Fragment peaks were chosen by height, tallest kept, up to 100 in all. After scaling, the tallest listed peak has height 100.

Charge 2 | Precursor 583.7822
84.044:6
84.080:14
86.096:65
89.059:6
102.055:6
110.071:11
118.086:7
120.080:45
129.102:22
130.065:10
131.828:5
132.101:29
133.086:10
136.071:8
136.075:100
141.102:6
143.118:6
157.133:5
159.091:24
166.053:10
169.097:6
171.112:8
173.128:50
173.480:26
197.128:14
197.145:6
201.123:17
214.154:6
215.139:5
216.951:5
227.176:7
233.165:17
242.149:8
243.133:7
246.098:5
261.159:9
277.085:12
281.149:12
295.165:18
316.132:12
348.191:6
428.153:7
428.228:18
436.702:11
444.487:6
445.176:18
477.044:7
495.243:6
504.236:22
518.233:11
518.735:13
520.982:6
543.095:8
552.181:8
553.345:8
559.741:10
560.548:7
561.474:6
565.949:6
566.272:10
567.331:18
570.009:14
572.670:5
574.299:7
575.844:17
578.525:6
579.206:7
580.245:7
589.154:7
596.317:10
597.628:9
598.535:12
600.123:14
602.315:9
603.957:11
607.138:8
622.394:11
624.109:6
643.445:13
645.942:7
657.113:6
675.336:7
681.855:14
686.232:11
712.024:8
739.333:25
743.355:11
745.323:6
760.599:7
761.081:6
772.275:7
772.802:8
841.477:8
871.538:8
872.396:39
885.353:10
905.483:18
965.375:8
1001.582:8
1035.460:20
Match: QLWPAM[Oxidation]EYL
Confidence: 98%
Molecular formula: C55H79N11O15S | Calculated mass: 1165.5478 Da | Precursor error: +1.8 ppm | Intensity explained: 33% | Bond coverage: 6 of 8 | Protein match: Midasin (MDN1, Q9NU22) | Taxon: Homo sapiens | Measured neutral mass: 1165.550 Da
Fragment annotation:
84.044: Imm-E-H2O
86.096: Imm-L/I
102.055: Imm-E
132.101: y1
136.075: Imm-Y
159.091: Imm-W
214.154: a2
242.149: b2
295.165: y2
316.132: int PAM[Oxidation]
428.228: b3
445.176: int PAM[Oxidation]E
596.317: b5
675.336: y6-CH4SO
739.333: y6
743.355: b6
872.396: b7
1035.460: b8

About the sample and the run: The origin of the sample is Homo sapiens. Sample details: run type: fraction series; strain: SK-N-MC expressing HLA-A*02:01; material: cells; health: Ewing sarcoma; treatment: interferon gamma; dose: 100 IU/mL; time: 24 h; extract: HLA class I peptides (bb7.2 immunoprecipitation); fraction: 1. No protease step here; the peptides were measured undigested. Recorded with HCD fragmentation (instrument: Orbitrap Fusion).